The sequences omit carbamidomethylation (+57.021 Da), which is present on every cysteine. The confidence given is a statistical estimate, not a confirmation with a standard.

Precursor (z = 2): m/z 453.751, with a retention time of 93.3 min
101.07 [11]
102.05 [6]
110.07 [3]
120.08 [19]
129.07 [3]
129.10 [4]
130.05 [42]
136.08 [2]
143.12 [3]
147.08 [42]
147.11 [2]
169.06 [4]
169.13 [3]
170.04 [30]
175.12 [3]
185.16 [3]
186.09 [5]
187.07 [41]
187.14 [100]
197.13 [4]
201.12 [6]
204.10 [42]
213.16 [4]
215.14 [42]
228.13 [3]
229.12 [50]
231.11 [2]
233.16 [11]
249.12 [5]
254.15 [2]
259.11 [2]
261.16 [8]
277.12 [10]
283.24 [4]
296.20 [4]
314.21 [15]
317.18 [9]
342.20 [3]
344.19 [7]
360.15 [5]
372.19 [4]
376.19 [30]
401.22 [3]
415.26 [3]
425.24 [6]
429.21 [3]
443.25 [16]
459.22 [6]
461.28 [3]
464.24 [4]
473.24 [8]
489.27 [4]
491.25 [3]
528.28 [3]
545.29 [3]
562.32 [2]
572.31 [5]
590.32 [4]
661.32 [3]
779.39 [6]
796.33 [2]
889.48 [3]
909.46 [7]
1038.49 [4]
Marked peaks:
m/z 147.08: y1 +Q
m/z 204.10: y2 +G
m/z 317.18: y3 +L
m/z 215.14: b2 +TI
m/z 314.21: b3 +V
m/z 443.25: b4 +E
m/z 590.32: b5 +F
m/z 129.07: y1-H2O
m/z 130.05: y1-NH3
m/z 186.09: y2-H2O
m/z 187.07: y2-NH3
m/z 197.13: b2-H2O
m/z 296.20: b3-H2O
m/z 425.24: b4-H2O
m/z 572.31: b5-H2O
m/z 187.14: a2
m/z 415.26: a4
m/z 562.32: a5
m/z 185.16: int. IV-CO
m/z 201.12: int. VE-CO
m/z 213.16: int. IV
m/z 229.12: int. VE
m/z 233.16: int. FL-CO
m/z 249.12: int. EF-CO
m/z 259.11: int. EF-H2O
m/z 261.16: int. FL
m/z 277.12: int. EF
m/z 342.20: int. IVE
m/z 376.19: int. VEF
m/z 489.27: int. IVEF
m/z 102.05: imm(E)
m/z 120.08: imm(F)
Likeliest peptide: TIVEFLGQ, probability 0.99
PTMs: none | Elemental formula: C42H67N9O13 | Calculated monoisotopic mass: 905.4858 Da | Explained intensity: 78% | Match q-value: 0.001

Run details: Digested with trypsin. Instrument of acquisition: Orbitrap Fusion Lumos.